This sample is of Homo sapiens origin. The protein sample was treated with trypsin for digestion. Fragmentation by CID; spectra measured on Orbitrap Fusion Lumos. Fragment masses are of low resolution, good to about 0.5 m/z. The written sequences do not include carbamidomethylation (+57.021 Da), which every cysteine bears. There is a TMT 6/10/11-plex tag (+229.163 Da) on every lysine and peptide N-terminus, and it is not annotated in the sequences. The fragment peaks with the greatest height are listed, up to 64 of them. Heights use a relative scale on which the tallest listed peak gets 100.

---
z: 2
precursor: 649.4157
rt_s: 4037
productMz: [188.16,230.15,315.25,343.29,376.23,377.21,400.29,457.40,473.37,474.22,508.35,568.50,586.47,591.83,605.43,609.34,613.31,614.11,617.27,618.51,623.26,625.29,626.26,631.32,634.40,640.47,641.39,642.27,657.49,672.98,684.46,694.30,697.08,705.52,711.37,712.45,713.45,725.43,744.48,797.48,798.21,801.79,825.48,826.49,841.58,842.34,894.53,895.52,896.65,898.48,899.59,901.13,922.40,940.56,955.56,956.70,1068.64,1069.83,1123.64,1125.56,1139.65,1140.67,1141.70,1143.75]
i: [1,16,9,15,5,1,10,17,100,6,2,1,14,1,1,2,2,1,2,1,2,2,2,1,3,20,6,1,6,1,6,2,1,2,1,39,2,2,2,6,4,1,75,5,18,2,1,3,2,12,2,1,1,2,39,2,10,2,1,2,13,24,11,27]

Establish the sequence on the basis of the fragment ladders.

The 2+ precursor ion, m/z 649.4157, has neutral mass 1296.817 Da.

The y ladder begins at 19.018 (water plus a proton) and is read from the C-terminus:
y1 376.23: +357.21 = K(+229.16)
y2 473.37: +97.14 = P
y3 586.47: +113.10 = L/I
y4 657.49: +71.02 = A
y6 841.58: +184.09 = possibly A + L/I, or P + S (order not shown)
y7 898.48: +56.90 = G
y8 955.56: +57.08 = G
Beyond the last y ion, up to the whole peptide (MH+): 342.26 = L/I with the terminal +229.16

b series from the N-terminal end, starting value H+ (1.007):
b1 343.29: +342.28 = L/I with the terminal +229.16
b2 400.29: +57.00 = G
b3 457.40: +57.11 = G
b ion 712.45: +255.05 = possibly R + V (order not shown)
b ion 825.48: +113.03 = L/I
Difference between MH+ less water and the last b ion: 454.33 = possibly K(+229.16) + P (order not shown)

Reading, N- to C-terminus: LGG[184.09]ALPK (unresolved stretches are given as masses). Each L may be isoleucine.

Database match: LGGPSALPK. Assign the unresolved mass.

- PS: calculated 184.085, observed 184.09
Calculated mass 1296.817 Da; observed 1296.817 Da.

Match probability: 99%
Peak labels: 315.25 = a_1 | 343.29 = b_1 | 376.23 = y_1 | 377.21 = y_1 isotope | 400.29 = b_2 | 457.40 = b_3 | 473.37 = y_2 | 474.22 = y_2 isotope | 586.47 = y_3 | 657.49 = y_4 | 684.46 = a_6 | 712.45 = b_6 | 713.45 = b_6 isotope | 797.48 = a_7 | 825.48 = b_7 | 826.49 = b_7 isotope | 841.58 = y_6 | 898.48 = y_7 | 899.59 = y_7 isotope | 955.56 = y_8 | 956.70 = y_8 isotope